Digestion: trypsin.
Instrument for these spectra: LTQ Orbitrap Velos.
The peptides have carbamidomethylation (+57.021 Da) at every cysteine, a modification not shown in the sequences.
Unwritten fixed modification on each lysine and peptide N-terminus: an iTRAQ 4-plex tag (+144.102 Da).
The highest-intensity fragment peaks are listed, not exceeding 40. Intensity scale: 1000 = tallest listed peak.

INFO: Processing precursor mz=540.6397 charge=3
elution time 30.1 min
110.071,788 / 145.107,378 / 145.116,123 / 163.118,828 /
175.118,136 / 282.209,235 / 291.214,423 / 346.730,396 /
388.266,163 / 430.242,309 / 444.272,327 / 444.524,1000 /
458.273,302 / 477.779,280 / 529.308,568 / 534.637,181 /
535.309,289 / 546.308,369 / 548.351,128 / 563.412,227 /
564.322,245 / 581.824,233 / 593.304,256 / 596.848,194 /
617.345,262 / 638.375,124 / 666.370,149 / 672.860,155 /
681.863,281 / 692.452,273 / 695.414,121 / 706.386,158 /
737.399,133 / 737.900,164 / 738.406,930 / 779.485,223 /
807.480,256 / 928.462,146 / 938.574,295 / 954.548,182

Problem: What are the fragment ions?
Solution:
291.214,y_1+
563.412,y_2+
282.209,y_2++
692.452,y_3+
346.730,y_3++
807.480,y_4+
954.548,y_5+
477.779,y_5++
546.308,y_6++
581.824,y_7++
617.345,y_8++
681.863,y_9++
458.273,b_3+
529.308,b_4+
666.370,b_5+
928.462,b_7+
672.860,y_9-H2O++
638.375,a_5+
534.637,p-H2O+++
110.071,Imm-H
145.107,tag ion

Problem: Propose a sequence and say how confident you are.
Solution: LEAAHFDEKK
Reliability: 99%
Competing matches: nothing close